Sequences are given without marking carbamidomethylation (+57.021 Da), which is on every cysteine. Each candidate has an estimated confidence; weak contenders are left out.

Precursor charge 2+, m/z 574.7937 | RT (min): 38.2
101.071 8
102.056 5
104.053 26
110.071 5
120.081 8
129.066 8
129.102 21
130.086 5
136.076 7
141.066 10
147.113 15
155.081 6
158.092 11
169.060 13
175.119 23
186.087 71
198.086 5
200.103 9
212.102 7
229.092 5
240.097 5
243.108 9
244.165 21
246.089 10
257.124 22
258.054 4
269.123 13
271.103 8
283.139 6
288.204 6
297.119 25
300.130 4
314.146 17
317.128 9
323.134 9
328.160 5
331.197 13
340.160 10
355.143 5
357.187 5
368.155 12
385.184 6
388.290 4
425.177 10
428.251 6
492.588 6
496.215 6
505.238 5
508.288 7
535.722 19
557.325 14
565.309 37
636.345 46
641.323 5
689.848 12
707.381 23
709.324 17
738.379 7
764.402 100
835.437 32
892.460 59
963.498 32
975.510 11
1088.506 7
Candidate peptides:
#1 ANAGAGAAGGYLR, confident
Modifications: none | Chemical formula: C48H77N17O16 | Precursor error: -0.5 ppm | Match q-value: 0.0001 | Organism: Marchantia polymorpha | Measured neutral mass: 1147.573 Da | Order not fixed by the main ion series: A1-N2, G10-Y11
Interpreted peaks:
ion	m/z
y1	175.119
y2	288.204
y4	508.288
y5	565.309
y6	636.345
y7	707.381
y8	764.402
y9	835.437
y10	892.460
y11	963.498
b2	186.087
b3	257.124
b4	314.146
b5	385.184
b2-NH3	169.060
b3-NH3	240.097
b4-NH3	297.119
b5-NH3	368.155
b6-NH3	425.177
b7-NH3	496.215
a2	158.092
a5	357.187
int AG-CO	101.071
int AG	129.066
int AGA	200.103
int NAG	243.108
Y immonium	136.076

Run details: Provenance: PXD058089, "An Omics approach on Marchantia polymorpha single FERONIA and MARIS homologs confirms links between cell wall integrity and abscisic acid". The biological source of the sample is Marchantia polymorpha. Experimental condition: run type: fraction series; material: thallus with rhizoids; pooled conditions: Tak-1, Tak-2, Mpfer-1, Mpmri-1; extract: strong cation exchange fractionation; fraction: SCX fraction 7. Digestion was done with trypsin. Acquisition: HCD on Q Exactive Plus.